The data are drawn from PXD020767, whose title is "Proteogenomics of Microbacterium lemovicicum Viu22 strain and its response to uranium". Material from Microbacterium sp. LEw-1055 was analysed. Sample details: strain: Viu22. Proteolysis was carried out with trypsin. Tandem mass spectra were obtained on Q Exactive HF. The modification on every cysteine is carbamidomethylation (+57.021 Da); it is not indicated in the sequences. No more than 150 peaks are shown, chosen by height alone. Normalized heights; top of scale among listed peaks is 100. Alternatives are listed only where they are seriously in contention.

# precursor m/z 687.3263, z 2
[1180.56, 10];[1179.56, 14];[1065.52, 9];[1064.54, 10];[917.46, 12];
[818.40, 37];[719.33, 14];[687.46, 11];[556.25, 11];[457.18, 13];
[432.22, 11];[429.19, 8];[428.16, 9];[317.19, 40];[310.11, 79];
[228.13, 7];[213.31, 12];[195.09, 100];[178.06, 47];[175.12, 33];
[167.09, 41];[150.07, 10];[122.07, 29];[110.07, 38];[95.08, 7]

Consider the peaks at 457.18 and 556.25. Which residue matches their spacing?
The gap is 99.07, which matches valine (V), residue mass 99.07.

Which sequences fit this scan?
GHDFVVTADDAAR
Posterior probability: 0.99

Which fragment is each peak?
110.07 [immonium H], 167.09 [a2], 175.12 [y1], 195.09 [b2], 310.11 [b3], 317.19 [y3], 429.19 [a4], 432.22 [y4], 457.18 [b4], 556.25 [b5], 719.33 [y7], 818.40 [y8], 917.46 [y9], 1064.54 [y10], 1179.56 [y11], 1180.56 [y11 M+1]

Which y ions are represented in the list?
y1, y3, y4, y7, y8, y9, y10 and y11.